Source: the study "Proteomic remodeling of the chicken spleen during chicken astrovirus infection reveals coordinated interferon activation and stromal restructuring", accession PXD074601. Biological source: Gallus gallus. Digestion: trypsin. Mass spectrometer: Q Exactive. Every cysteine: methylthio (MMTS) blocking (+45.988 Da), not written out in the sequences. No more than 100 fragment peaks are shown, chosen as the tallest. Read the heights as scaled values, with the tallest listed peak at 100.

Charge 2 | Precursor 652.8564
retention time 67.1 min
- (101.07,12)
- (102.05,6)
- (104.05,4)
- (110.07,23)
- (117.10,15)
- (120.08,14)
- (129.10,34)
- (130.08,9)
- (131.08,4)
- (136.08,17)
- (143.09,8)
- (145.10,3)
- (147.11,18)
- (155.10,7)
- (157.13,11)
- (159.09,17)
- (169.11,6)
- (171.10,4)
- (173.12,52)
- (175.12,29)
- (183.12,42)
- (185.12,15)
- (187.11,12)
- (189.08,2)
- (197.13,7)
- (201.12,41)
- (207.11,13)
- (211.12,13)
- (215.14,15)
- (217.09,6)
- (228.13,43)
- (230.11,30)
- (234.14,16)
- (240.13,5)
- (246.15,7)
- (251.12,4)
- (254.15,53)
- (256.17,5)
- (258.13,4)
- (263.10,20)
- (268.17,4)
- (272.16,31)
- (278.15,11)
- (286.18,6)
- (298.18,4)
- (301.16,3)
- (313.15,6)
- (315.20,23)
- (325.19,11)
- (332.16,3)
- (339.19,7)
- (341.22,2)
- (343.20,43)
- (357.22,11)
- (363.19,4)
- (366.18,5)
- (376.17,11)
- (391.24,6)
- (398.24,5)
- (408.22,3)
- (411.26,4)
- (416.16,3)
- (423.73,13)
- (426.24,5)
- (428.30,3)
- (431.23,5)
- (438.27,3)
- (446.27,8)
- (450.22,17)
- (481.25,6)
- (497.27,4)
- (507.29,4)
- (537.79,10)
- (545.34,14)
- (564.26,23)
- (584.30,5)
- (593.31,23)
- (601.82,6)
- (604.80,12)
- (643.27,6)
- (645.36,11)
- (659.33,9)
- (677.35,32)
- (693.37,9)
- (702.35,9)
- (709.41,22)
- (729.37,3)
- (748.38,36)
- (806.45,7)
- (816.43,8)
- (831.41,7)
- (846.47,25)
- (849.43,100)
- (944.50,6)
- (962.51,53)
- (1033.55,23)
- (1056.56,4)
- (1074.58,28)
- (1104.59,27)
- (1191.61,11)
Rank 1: LSAAITALNSESK
Certainty: 0.99
Close rivals: none in contention
Elemental formula: C55H97N15O21
Calculated mass: 1303.6983 Da
Precursor error: -0.1 ppm
Cleavages seen: 12 of 12
Protein: Citrate synthase (CS, A0A8V1A0Y3)
Location: 172-184
Protein's organism: Gallus gallus
Stretches of unproven order: none
Peaks accounted for: 102.05 -> Imm-E | 147.11 -> y1 | 183.12 -> b2-18 | 197.13 -> IT-18 internal | 201.12 -> b2 | 215.14 -> IT internal | 228.13 -> LN internal | 230.11 -> SAA internal | 234.14 -> y2 | 254.15 -> b3-18 | 256.17 -> AAI internal | 268.17 -> AIT-18 internal | 272.16 -> b3 | 286.18 -> AIT internal | 325.19 -> b4-18 | 343.20 -> b4 | 363.19 -> y3 | 366.18 -> y7-17(2+) | 438.27 -> b5-18 | 450.22 -> y4 | 564.26 -> y5 | 659.33 -> y6-18 | 677.35 -> y6 | 748.38 -> y7 | 831.41 -> y8-18 | 849.43 -> y8 | 944.50 -> y9-18 | 962.51 -> y9 | 1033.55 -> y10 | 1104.59 -> y11 | 1191.61 -> y12